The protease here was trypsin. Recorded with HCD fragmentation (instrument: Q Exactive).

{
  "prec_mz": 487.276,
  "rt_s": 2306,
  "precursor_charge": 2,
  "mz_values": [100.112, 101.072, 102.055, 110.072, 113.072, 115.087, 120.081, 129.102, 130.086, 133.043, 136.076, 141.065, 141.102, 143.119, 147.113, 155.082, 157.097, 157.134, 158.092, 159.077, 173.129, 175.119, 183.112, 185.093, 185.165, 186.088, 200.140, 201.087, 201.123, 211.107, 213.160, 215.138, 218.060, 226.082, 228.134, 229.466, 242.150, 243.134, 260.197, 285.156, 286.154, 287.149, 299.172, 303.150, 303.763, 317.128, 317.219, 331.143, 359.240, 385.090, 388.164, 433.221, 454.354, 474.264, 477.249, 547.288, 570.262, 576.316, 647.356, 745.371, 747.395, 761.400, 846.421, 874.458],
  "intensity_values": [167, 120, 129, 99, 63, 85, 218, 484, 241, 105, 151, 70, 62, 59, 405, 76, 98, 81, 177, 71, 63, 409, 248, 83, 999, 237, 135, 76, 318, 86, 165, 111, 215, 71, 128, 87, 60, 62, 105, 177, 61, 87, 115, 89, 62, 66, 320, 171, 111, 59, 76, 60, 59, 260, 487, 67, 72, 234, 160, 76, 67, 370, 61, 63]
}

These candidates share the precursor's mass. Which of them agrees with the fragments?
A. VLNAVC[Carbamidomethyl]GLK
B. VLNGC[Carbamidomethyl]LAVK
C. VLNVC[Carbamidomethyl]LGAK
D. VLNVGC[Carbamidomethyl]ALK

(A)

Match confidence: 0.90
Interpreted peaks: 129.10: y1-H2O+ | 130.09: y1-NH3+ | 133.04: imm(C(cam)) | 147.11: y1+ | 185.17: a2+ | 213.16: b2+ | 260.20: y2+ | 285.16: int. NAV | 299.17: int. LNA | 317.13: int. VC[Carbamidomethyl]G | 317.22: y3+ | 331.14: int. AVC[Carbamidomethyl] | 388.16: int. AVC[Carbamidomethyl]G | 477.25: y4+ | 576.32: y5+ | 647.36: y6+ | 761.40: y7+